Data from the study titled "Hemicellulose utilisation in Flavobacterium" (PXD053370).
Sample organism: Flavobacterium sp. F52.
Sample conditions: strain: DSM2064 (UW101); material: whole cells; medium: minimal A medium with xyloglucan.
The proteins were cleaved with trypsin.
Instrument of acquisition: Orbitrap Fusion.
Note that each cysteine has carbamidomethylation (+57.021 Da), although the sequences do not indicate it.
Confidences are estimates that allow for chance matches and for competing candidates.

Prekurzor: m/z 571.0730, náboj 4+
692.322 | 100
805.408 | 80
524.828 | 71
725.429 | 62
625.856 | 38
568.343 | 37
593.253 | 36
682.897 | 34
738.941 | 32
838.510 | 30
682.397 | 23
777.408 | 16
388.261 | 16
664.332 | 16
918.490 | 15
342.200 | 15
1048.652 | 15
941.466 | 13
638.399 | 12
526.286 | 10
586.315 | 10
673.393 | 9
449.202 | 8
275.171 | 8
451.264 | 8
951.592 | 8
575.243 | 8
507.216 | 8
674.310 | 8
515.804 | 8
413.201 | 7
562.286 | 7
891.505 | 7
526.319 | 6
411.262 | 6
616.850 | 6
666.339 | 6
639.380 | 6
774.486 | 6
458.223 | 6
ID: DKGYEVLLLDSPIISHLIQK 99%
Modified residues: none; Intensity explained: 87%; Bond coverage: 12 of 19; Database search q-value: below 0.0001; Neutral mass: 2280.263 Da
Marked peaks: 275.17 (y2) | 342.20 (int(EVL)) | 411.26 (int(SPII)) | 413.20 (int(LDSP)) | 449.20 (int(GYEV)) | 451.26 (int(IISH)) | 524.83 (y9^2) | 568.34 (y10^2) | 575.24 (b5-H2O) | 593.25 (b5) | 616.85 (y11-H2O^2) | 625.86 (y11^2) | 638.40 (y5) | 664.33 (a6) | 673.39 (y12-H2O^2) | 674.31 (b6-H2O) | 682.40 (y12^2) | 682.90 (y12^2 13C) | 692.32 (b6) | 725.43 (y6) | 738.94 (y13^2) | 777.41 (a7) | 805.41 (b7) | 838.51 (y7) | 918.49 (b8) | 951.59 (y8) | 1048.65 (y9)